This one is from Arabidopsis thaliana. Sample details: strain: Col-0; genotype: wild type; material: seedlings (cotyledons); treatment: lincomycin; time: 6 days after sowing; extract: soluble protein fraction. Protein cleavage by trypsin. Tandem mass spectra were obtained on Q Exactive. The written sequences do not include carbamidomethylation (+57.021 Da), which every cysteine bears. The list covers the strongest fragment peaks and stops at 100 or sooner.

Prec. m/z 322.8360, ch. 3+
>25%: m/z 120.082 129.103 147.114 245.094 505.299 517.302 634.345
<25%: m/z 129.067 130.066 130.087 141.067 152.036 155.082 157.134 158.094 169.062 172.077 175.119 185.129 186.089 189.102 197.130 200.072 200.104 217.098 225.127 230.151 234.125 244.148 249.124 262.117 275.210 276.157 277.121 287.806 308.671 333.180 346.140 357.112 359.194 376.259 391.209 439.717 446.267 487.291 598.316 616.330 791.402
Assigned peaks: immonium F (120.082) | y1-H2O (129.103) | y1-NH3 (130.087) | y1 (147.114) | a2 (158.094) | b2-NH3 (169.062) | b2 (186.089) | internal TK (230.151) | y4-H2O^2+ (244.148) | internal FE-CO (249.124) | y2 (275.210) | internal FE (277.121) | y5-H2O^2+ (308.671) | internal ETK (359.194) | y3 (376.259) | y6^2+ (391.209) | y7-NH3^2+ (439.717) | y4-H2O (487.291) | y4 (505.299) | y5-H2O (616.330) | y5 (634.345)
Match: ANFEETKK, probability 99%
Elemental formula: C42H67N11O15 | Calculated monoisotopic mass: 965.4818 Da | Precursor error: +4.5 ppm | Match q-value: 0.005 | Order taken from the database: A1-N2